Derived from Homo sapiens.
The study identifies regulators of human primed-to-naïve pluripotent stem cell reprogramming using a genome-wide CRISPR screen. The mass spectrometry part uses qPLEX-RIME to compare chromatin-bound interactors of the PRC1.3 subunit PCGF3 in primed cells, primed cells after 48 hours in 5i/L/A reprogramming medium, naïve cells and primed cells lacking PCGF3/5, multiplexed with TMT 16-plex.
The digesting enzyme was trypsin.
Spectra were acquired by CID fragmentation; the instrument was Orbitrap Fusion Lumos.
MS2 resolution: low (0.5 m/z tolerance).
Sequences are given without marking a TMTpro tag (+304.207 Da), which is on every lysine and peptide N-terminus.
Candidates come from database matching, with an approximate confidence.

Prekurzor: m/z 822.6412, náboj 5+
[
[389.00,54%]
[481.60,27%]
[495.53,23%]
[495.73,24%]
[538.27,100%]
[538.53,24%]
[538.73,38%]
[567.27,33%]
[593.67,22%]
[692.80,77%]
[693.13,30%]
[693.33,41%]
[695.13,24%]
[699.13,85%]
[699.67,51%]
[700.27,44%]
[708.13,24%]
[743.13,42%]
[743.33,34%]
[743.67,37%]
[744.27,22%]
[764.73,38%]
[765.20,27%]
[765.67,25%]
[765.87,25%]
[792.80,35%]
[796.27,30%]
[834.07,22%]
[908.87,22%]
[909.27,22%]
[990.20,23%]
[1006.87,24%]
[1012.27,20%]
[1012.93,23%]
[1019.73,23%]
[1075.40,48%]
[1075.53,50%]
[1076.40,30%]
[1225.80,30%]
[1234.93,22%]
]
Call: AMQAAGQIPATALLPTMTPDGLAVTPTPVPVVGSQM[Oxidation]TR (confidence 0.90)
Modified residues: oxidation on M36
Precursor mass error: +0.0 ppm
Bonds covered: 8 of 37
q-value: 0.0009
From protein: Splicing factor U2AF 65 kDa subunit (U2AF2, P26368)
Protein positions: 109-146
Taxon: Homo sapiens
Measured neutral mass: 4108.170 Da
Order not shown by the fragments: A1-I8, P9-L13, P15-T18, P19-V24, P26-V29, P30-V32, G33-R38
Annotation:
[
[389.00,54%] "unassigned"
[481.60,27%] "unassigned"
[495.53,23%] "unassigned"
[495.73,24%] "y(9)++"
[538.27,100%] "unassigned"
[538.53,24%] "b(8)++"
[538.73,38%] "unassigned"
[567.27,33%] "unassigned"
[593.67,22%] "unassigned"
[692.80,77%] "y(13)++"
[693.13,30%] "unassigned"
[693.33,41%] "unassigned"
[695.13,24%] "y(6)"
[699.13,85%] "unassigned"
[699.67,51%] "unassigned"
[700.27,44%] "unassigned"
[708.13,24%] "unassigned"
[743.13,42%] "unassigned"
[743.33,34%] "unassigned"
[743.67,37%] "y(14)++"
[744.27,22%] "unassigned"
[764.73,38%] "unassigned"
[765.20,27%] "b(13)++"
[765.67,25%] "unassigned"
[765.87,25%] "unassigned"
[792.80,35%] "unassigned"
[796.27,30%] "unassigned"
[834.07,22%] "unassigned"
[908.87,22%] "unassigned"
[909.27,22%] "unassigned"
[990.20,23%] "unassigned"
[1006.87,24%] "unassigned"
[1012.27,20%] "unassigned"
[1012.93,23%] "unassigned"
[1019.73,23%] "y(20)++"
[1075.40,48%] "unassigned"
[1075.53,50%] "b(8)"
[1076.40,30%] "b(8) isotope"
[1225.80,30%] "y(24)-H2O++ or b(10)-H2O"
[1234.93,22%] "y(24)++"
]